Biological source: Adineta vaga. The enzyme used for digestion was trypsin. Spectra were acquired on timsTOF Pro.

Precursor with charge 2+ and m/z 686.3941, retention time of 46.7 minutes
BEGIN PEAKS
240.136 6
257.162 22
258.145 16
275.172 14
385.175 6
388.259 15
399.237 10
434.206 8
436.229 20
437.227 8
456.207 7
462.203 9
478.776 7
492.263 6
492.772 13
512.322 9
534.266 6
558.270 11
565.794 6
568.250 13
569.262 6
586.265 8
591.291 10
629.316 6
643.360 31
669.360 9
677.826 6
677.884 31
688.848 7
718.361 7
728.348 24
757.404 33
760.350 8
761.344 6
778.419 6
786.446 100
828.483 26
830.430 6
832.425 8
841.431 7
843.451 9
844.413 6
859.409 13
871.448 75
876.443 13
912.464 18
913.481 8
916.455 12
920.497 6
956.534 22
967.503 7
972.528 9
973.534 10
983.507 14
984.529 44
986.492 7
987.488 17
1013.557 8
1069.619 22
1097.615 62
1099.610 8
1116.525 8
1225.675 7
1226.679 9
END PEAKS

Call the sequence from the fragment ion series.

The precursor ion (m/z 686.3941, charge 2+) has a neutral mass of 1370.774 Da.

With a proton (1.007) as the starting point, the b ladder from the N-terminus reads:
b 399.237: +398.230 = an unresolved gap
b 512.322: +113.085 = L/I
b 643.360: +131.038 = M
b 757.404: +114.044 = N
b 871.448: +114.044 = N
b 984.529: +113.081 = L/I
b 1097.615: +113.086 = L/I
b 1225.675: +128.060 = Q
Last b ion to MH+ minus water: 128.10 = K

These steps get as far as [gap 398.230]LMNNLLQK, leaving the gaps open. L stands for leucine or isoleucine, which have the same mass.

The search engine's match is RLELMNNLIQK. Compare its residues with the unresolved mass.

The gap of 398.230 is RLE, calculated 398.228.
Whole peptide: calculated 1370.770 Da, measured 1370.774.

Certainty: 0.99
Peak labels: y_2-18 (257.162) | y_2-17 (258.145) | y_2 (275.172) | y_3 (388.259) | b_3 (399.237) | b_7^2+ (436.229) | b_8^2+ (492.772) | b_4 (512.322) | b_5 (643.360) | precursor-17^2+ (677.884) | b_6 (757.404) | a_7 (843.451) | b_7 (871.448) | y_8-17 (956.534) | b_8-17 (967.503) | b_8 (984.529) | a_9 (1069.619) | b_9 (1097.615) | b_10 (1225.675) | b_10 iso1 (1226.679)